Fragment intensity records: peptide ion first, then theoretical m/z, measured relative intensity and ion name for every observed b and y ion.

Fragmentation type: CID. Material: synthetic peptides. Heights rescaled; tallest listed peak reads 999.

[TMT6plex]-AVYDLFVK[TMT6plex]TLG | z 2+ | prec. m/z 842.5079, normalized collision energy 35
mz:301.207; intensity:200; ion:b_1,
mz:400.276; intensity:220; ion:b_2,
mz:447.287; intensity:10; ion:y_6²⁺,
mz:503.829; intensity:20; ion:y_7²⁺,
mz:563.339; intensity:140; ion:b_3,
mz:647.429; intensity:330; ion:y_4,
mz:678.366; intensity:929; ion:b_4,
mz:692.408; intensity:60; ion:y_10²⁺,
mz:697.926; intensity:999; ion:b_8²⁺,
mz:746.497; intensity:260; ion:y_5,
mz:748.450; intensity:829; ion:b_9²⁺,
mz:791.450; intensity:480; ion:b_5,
mz:804.992; intensity:899; ion:b_10²⁺,
mz:893.566; intensity:200; ion:y_6,
mz:938.518; intensity:260; ion:b_6,
mz:1006.650; intensity:629; ion:y_7,
mz:1037.587; intensity:190; ion:b_7,
mz:1121.677; intensity:150; ion:y_8,
mz:1284.740; intensity:230; ion:y_9,
mz:1383.808; intensity:130; ion:y_10,
mz:1394.845; intensity:20; ion:b_8

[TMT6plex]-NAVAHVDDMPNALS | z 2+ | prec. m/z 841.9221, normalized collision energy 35
mz:344.213; intensity:27; ion:b_1,
mz:415.250; intensity:13; ion:b_2,
mz:501.267; intensity:107; ion:y_5,
mz:514.319; intensity:53; ion:b_3,
mz:526.272; intensity:80; ion:b_8²⁺,
mz:585.356; intensity:67; ion:b_4,
mz:591.792; intensity:107; ion:b_9²⁺,
mz:632.307; intensity:53; ion:y_6,
mz:640.319; intensity:40; ion:b_10²⁺,
mz:670.319; intensity:13; ion:y_13²⁺,
mz:697.340; intensity:253; ion:b_11²⁺,
mz:722.415; intensity:80; ion:b_5,
mz:732.859; intensity:879; ion:b_12²⁺,
mz:747.334; intensity:13; ion:y_7,
mz:789.401; intensity:999; ion:b_13²⁺,
mz:821.483; intensity:413; ion:b_6,
mz:936.510; intensity:80; ion:b_7,
mz:961.430; intensity:27; ion:y_9,
mz:1051.537; intensity:186; ion:b_8,
mz:1098.488; intensity:53; ion:y_10,
mz:1169.526; intensity:27; ion:y_11,
mz:1182.578; intensity:413; ion:b_9

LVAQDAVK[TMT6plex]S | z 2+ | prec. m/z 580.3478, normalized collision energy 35
mz:213.160; intensity:40; ion:b_2,
mz:284.197; intensity:20; ion:b_3,
mz:412.255; intensity:90; ion:b_4,
mz:438.753; intensity:70; ion:y_6²⁺,
mz:463.308; intensity:599; ion:y_2,
mz:474.272; intensity:170; ion:y_7²⁺,
mz:523.806; intensity:30; ion:y_8²⁺,
mz:527.282; intensity:999; ion:b_5,
mz:562.376; intensity:380; ion:y_3,
mz:598.320; intensity:60; ion:b_6,
mz:633.413; intensity:160; ion:y_4,
mz:697.388; intensity:200; ion:b_7,
mz:748.440; intensity:220; ion:y_5,
mz:876.499; intensity:50; ion:y_6,
mz:947.536; intensity:100; ion:y_7

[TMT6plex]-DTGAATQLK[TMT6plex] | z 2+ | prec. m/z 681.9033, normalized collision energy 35
mz:345.197; intensity:762; ion:b_1,
mz:359.737; intensity:237; ion:y_4²⁺,
mz:376.276; intensity:999; ion:y_1,
mz:395.255; intensity:37; ion:y_5²⁺,
mz:446.245; intensity:262; ion:b_2,
mz:489.360; intensity:649; ion:y_2,
mz:503.266; intensity:200; ion:b_3,
mz:574.303; intensity:937; ion:b_4,
mz:617.418; intensity:524; ion:y_3,
mz:645.341; intensity:712; ion:b_5,
mz:718.466; intensity:624; ion:y_4,
mz:746.388; intensity:312; ion:b_6,
mz:789.503; intensity:524; ion:y_5,
mz:860.540; intensity:225; ion:y_6,
mz:874.447; intensity:462; ion:b_7,
mz:917.562; intensity:537; ion:y_7,
mz:987.531; intensity:662; ion:b_8,
mz:1018.609; intensity:699; ion:y_8

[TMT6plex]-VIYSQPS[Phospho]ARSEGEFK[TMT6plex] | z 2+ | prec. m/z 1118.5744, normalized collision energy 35
mz:329.239; intensity:70; ion:b_1,
mz:376.276; intensity:170; ion:y_1,
mz:442.323; intensity:270; ion:b_2,
mz:523.344; intensity:200; ion:y_2,
mz:576.814; intensity:170; ion:y_8²⁺,
mz:605.386; intensity:360; ion:b_3,
mz:652.387; intensity:70; ion:y_3,
mz:656.337; intensity:20; ion:b_9²⁺,
mz:660.313; intensity:120; ion:y_9²⁺,
mz:692.418; intensity:230; ion:b_4,
mz:699.853; intensity:50; ion:b_10²⁺,
mz:709.408; intensity:679; ion:y_4,
mz:764.374; intensity:40; ion:b_11²⁺,
mz:772.869; intensity:300; ion:y_11²⁺,
mz:792.885; intensity:300; ion:b_12²⁺,
mz:816.385; intensity:10; ion:y_12²⁺,
mz:820.477; intensity:999; ion:b_5,
mz:838.451; intensity:150; ion:y_5,
mz:857.406; intensity:40; ion:b_13²⁺,
mz:917.529; intensity:30; ion:b_6,
mz:925.483; intensity:230; ion:y_6,
mz:930.940; intensity:549; ion:b_14²⁺,
mz:954.459; intensity:220; ion:y_14²⁺,
mz:1081.584; intensity:350; ion:y_7,
mz:1084.528; intensity:200; ion:b_7,
mz:1152.621; intensity:410; ion:y_8,
mz:1311.666; intensity:80; ion:b_9,
mz:1319.619; intensity:509; ion:y_9,
mz:1398.698; intensity:20; ion:b_10,
mz:1416.672; intensity:569; ion:y_10,
mz:1527.741; intensity:180; ion:b_11,
mz:1544.731; intensity:30; ion:y_11,
mz:1584.762; intensity:50; ion:b_12,
mz:1631.763; intensity:60; ion:y_12,
mz:1713.805; intensity:110; ion:b_13,
mz:1794.826; intensity:20; ion:y_13,
mz:1860.873; intensity:70; ion:b_14,
mz:1907.910; intensity:100; ion:y_14

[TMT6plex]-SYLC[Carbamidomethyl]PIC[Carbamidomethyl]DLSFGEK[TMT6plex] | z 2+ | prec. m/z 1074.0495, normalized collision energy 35
mz:317.202; intensity:50; ion:b_1,
mz:376.276; intensity:370; ion:y_1,
mz:480.266; intensity:280; ion:b_2,
mz:505.318; intensity:60; ion:y_2,
mz:562.340; intensity:240; ion:y_3,
mz:592.795; intensity:30; ion:y_8²⁺,
mz:593.350; intensity:370; ion:b_3,
mz:697.863; intensity:50; ion:y_10²⁺,
mz:709.408; intensity:200; ion:y_4,
mz:753.380; intensity:599; ion:b_4,
mz:777.878; intensity:60; ion:y_11²⁺,
mz:796.440; intensity:300; ion:y_5,
mz:834.420; intensity:20; ion:y_12²⁺,
mz:850.433; intensity:40; ion:b_5,
mz:909.524; intensity:739; ion:y_6,
mz:915.952; intensity:50; ion:y_13²⁺,
mz:963.517; intensity:250; ion:b_6,
mz:1024.551; intensity:260; ion:y_7,
mz:1123.548; intensity:60; ion:b_7,
mz:1184.582; intensity:290; ion:y_8,
mz:1238.575; intensity:599; ion:b_8,
mz:1297.666; intensity:60; ion:y_9,
mz:1351.659; intensity:120; ion:b_9,
mz:1394.719; intensity:999; ion:y_10,
mz:1438.691; intensity:130; ion:b_10,
mz:1554.749; intensity:300; ion:y_11,
mz:1585.759; intensity:50; ion:b_11,
mz:1642.781; intensity:30; ion:b_12,
mz:1667.833; intensity:90; ion:y_12,
mz:1771.823; intensity:170; ion:b_13,
mz:1830.897; intensity:60; ion:y_13

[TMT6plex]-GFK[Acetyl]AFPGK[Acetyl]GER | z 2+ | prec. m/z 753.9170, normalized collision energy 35
mz:287.192; intensity:90; ion:b_1,
mz:361.183; intensity:30; ion:y_3,
mz:434.260; intensity:130; ion:b_2,
mz:531.289; intensity:30; ion:y_4,
mz:588.310; intensity:60; ion:y_5,
mz:604.366; intensity:490; ion:b_3,
mz:675.403; intensity:709; ion:b_4,
mz:685.363; intensity:809; ion:y_6,
mz:822.471; intensity:999; ion:b_5,
mz:832.431; intensity:390; ion:y_7,
mz:903.468; intensity:500; ion:y_8,
mz:919.524; intensity:20; ion:b_6,
mz:976.545; intensity:70; ion:b_7,
mz:1073.574; intensity:310; ion:y_9,
mz:1146.651; intensity:150; ion:b_8,
mz:1203.672; intensity:50; ion:b_9,
mz:1220.642; intensity:150; ion:y_10,
mz:1332.715; intensity:240; ion:b_10

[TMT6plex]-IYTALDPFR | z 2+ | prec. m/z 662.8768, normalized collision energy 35
mz:343.254; intensity:50; ion:b_1,
mz:419.240; intensity:919; ion:y_3,
mz:506.318; intensity:40; ion:b_2,
mz:607.365; intensity:30; ion:b_3,
mz:678.402; intensity:50; ion:b_4,
mz:718.388; intensity:10; ion:y_6,
mz:791.486; intensity:60; ion:b_5,
mz:819.436; intensity:20; ion:y_7,
mz:906.513; intensity:999; ion:b_6,
mz:982.499; intensity:70; ion:y_8,
mz:1150.635; intensity:20; ion:b_8

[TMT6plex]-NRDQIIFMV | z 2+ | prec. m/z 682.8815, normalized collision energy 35
mz:249.127; intensity:30; ion:y_2,
mz:372.204; intensity:60; ion:b_4²⁺,
mz:396.195; intensity:10; ion:y_3,
mz:428.746; intensity:90; ion:b_5²⁺,
mz:485.288; intensity:280; ion:b_6²⁺,
mz:500.314; intensity:10; ion:b_2,
mz:509.279; intensity:10; ion:y_4,
mz:511.279; intensity:20; ion:y_8²⁺,
mz:558.822; intensity:649; ion:b_7²⁺,
mz:615.341; intensity:220; ion:b_3,
mz:622.363; intensity:10; ion:y_5,
mz:624.342; intensity:999; ion:b_8²⁺,
mz:743.400; intensity:30; ion:b_4,
mz:750.422; intensity:30; ion:y_6,
mz:856.484; intensity:70; ion:b_5,
mz:969.568; intensity:190; ion:b_6,
mz:1021.550; intensity:10; ion:y_8,
mz:1116.636; intensity:110; ion:b_7

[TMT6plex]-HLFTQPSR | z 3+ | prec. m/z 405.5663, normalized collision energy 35
mz:131.579; intensity:10; ion:y_2²⁺,
mz:175.119; intensity:120; ion:y_1,
mz:180.106; intensity:50; ion:y_3²⁺,
mz:184.118; intensity:10; ion:b_1²⁺,
mz:240.660; intensity:70; ion:b_2²⁺,
mz:244.135; intensity:10; ion:y_4²⁺,
mz:262.151; intensity:30; ion:y_2,
mz:294.659; intensity:140; ion:y_5²⁺,
mz:314.194; intensity:420; ion:b_3²⁺,
mz:359.204; intensity:999; ion:y_3,
mz:364.718; intensity:310; ion:b_4²⁺,
mz:367.229; intensity:210; ion:b_1,
mz:368.193; intensity:120; ion:y_6²⁺,
mz:424.735; intensity:30; ion:y_7²⁺,
mz:428.748; intensity:420; ion:b_5²⁺,
mz:477.274; intensity:10; ion:b_6²⁺,
mz:480.313; intensity:390; ion:b_2,
mz:487.262; intensity:400; ion:y_4,
mz:520.790; intensity:10; ion:b_7²⁺,
mz:588.310; intensity:480; ion:y_5,
mz:627.382; intensity:210; ion:b_3,
mz:728.429; intensity:50; ion:b_4,
mz:735.378; intensity:40; ion:y_6,
mz:856.488; intensity:20; ion:b_5

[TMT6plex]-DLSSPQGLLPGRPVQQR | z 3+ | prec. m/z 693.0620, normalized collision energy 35
mz:303.178; intensity:23; ion:y_2,
mz:345.197; intensity:230; ion:b_1,
mz:392.233; intensity:11; ion:y_6²⁺,
mz:431.236; intensity:46; ion:y_3,
mz:458.281; intensity:562; ion:b_2,
mz:469.270; intensity:126; ion:y_8²⁺,
mz:525.812; intensity:46; ion:y_9²⁺,
mz:530.305; intensity:23; ion:y_4,
mz:545.313; intensity:172; ion:b_3,
mz:582.354; intensity:46; ion:y_10²⁺,
mz:610.865; intensity:69; ion:y_11²⁺,
mz:627.357; intensity:494; ion:y_5,
mz:632.345; intensity:390; ion:b_4,
mz:674.894; intensity:138; ion:y_12²⁺,
mz:723.420; intensity:287; ion:y_13²⁺,
mz:725.914; intensity:161; ion:b_12²⁺,
mz:729.398; intensity:23; ion:b_5,
mz:766.936; intensity:264; ion:y_14²⁺,
mz:774.441; intensity:34; ion:b_13²⁺,
mz:783.458; intensity:23; ion:y_6,
mz:810.452; intensity:459; ion:y_15²⁺,
mz:823.975; intensity:149; ion:b_14²⁺,
mz:840.480; intensity:34; ion:y_7,
mz:857.457; intensity:69; ion:b_6,
mz:866.995; intensity:999; ion:y_16²⁺,
mz:888.004; intensity:138; ion:b_15²⁺,
mz:914.478; intensity:425; ion:b_7,
mz:937.533; intensity:195; ion:y_8,
mz:952.034; intensity:551; ion:b_16²⁺,
mz:1027.562; intensity:276; ion:b_8,
mz:1050.617; intensity:11; ion:y_9,
mz:1140.646; intensity:195; ion:b_9

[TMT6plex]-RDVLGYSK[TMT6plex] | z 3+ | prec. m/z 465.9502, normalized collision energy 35
mz:193.639; intensity:220; ion:b_1²⁺,
mz:232.158; intensity:60; ion:y_2²⁺,
mz:251.153; intensity:999; ion:b_2²⁺,
mz:300.687; intensity:190; ion:b_3²⁺,
mz:313.689; intensity:70; ion:y_3²⁺,
mz:342.200; intensity:10; ion:y_4²⁺,
mz:357.229; intensity:270; ion:b_4²⁺,
mz:376.276; intensity:679; ion:y_1,
mz:386.271; intensity:559; ion:b_1,
mz:398.742; intensity:10; ion:y_5²⁺,
mz:448.276; intensity:100; ion:y_6²⁺,
mz:501.298; intensity:170; ion:b_2,
mz:505.790; intensity:20; ion:y_7²⁺,
mz:510.787; intensity:280; ion:b_7²⁺,
mz:600.367; intensity:70; ion:b_3,
mz:626.371; intensity:360; ion:y_3,
mz:683.393; intensity:679; ion:y_4,
mz:713.451; intensity:90; ion:b_4,
mz:770.472; intensity:100; ion:b_5,
mz:796.477; intensity:110; ion:y_5,
mz:895.545; intensity:230; ion:y_6,
mz:933.536; intensity:30; ion:b_6,
mz:1010.572; intensity:30; ion:y_7

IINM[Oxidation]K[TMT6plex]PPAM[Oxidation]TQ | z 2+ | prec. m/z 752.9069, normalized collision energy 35
mz:248.124; intensity:30; ion:y_2,
mz:341.218; intensity:20; ion:b_3,
mz:395.159; intensity:20; ion:y_3,
mz:488.254; intensity:30; ion:b_4,
mz:509.284; intensity:10; ion:y_7²⁺,
mz:520.312; intensity:10; ion:b_7²⁺,
mz:555.831; intensity:20; ion:b_8²⁺,
mz:563.249; intensity:30; ion:y_5,
mz:582.801; intensity:20; ion:y_8²⁺,
mz:629.348; intensity:320; ion:b_9²⁺,
mz:639.823; intensity:210; ion:y_9²⁺,
mz:660.302; intensity:949; ion:y_6,
mz:679.872; intensity:500; ion:b_10²⁺,
mz:696.365; intensity:30; ion:y_10²⁺,
mz:845.512; intensity:999; ion:b_5,
mz:942.564; intensity:40; ion:b_6,
mz:1017.560; intensity:40; ion:y_7,
mz:1110.654; intensity:90; ion:b_8,
mz:1257.690; intensity:50; ion:b_9